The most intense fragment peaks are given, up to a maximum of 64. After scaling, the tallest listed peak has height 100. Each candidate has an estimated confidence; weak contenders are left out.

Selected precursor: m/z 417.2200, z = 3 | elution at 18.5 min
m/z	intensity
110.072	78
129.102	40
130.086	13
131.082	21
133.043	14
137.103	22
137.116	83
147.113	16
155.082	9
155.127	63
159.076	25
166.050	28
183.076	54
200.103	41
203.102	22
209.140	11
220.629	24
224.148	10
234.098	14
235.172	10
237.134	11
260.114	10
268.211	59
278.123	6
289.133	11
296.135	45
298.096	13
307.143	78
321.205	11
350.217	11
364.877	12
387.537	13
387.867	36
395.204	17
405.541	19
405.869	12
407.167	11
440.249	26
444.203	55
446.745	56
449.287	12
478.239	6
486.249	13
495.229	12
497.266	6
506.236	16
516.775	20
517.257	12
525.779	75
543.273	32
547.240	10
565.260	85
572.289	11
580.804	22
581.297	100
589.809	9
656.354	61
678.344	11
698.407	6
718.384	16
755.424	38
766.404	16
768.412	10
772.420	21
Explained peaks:
ion	m/z
y1 +K	147.113
y2 +C(cam)	307.143
y3 +H	444.203
y4 +V	543.273
y5 +L	656.354
y6 +V	755.424
y7++ +H	446.745
y8++ +T	497.266
y9++ +G	525.779
y10++ +Q	589.809
b2 +AQ	200.103
b5 +GTH	495.229
y1-H2O	129.102
y1-NH3	130.086
y2-H2O	289.133
y9-H2O++	516.775
y10-H2O++	580.804
y10-NH3++	581.297
b2-NH3	183.076
GT-CO internal	131.082
GT internal	159.076
HV-CO internal	209.140
HV internal	237.134
GTH-H2O internal	278.123
GTH internal	296.135
HC(cam) internal	298.096
HVL internal	350.217
GTHV internal	395.204
HVLV internal	449.287
immonium H	110.072
immonium C(cam)	133.043
Peptide candidates:
#1 AQGTHVLVHC(cam)K - very strong, 99%
Mods: carbamidomethylation on C10; Theoretical neutral mass: 1248.6397 Da; Share of listed intensity explained: 58%; Protein: Protein phosphatase Slingshot homolog 3 (SSH3, Q8TE77); Position in protein: 404-414; Organism: Homo sapiens; Measured neutral mass: 1248.638 Da

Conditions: In terms of species, the sample is from Homo sapiens. The proteins were cleaved with trypsin. Fragmented using HCD.